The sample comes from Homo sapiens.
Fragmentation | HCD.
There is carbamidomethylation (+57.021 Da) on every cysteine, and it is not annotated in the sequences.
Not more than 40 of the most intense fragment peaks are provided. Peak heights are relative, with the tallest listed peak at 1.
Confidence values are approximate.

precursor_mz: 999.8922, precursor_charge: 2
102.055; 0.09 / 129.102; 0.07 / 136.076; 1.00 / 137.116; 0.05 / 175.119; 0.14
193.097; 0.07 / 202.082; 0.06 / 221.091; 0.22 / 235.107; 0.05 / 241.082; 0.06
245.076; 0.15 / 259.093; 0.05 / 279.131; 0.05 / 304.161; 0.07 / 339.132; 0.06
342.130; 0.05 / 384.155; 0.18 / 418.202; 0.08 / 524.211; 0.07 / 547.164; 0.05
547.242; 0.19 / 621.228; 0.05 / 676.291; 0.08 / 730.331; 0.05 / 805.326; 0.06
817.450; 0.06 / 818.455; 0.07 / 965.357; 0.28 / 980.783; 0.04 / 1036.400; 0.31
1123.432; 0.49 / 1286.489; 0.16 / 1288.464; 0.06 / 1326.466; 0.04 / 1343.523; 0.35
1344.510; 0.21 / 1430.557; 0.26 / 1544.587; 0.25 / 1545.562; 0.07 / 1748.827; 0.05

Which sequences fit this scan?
{"YGYANSGYSACEEENER": "99%"}

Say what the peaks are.
102.055 immonium E; 136.076 immonium Y; 175.119 y1; 193.097 a2; 202.082 NS internal; 221.091 b2; 235.107 YA internal; 241.082 EE-H2O internal; 259.093 EE internal; 304.161 y2; 384.155 b3; 418.202 y3; 547.242 y4; 676.291 y5; 805.326 y6; 965.357 y7; 1036.400 y8; 1123.432 y9; 1286.489 y10; 1326.466 y11-NH3; 1343.523 y11; 1430.557 y12; 1544.587 y13

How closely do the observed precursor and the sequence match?
Compared with the calculated m/z (999.8922), the error amounts to 0.0 ppm.

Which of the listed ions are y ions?
y1, y2, y3, y4, y5, y6, y7, y8, y9, y10, y11, y12 and y13.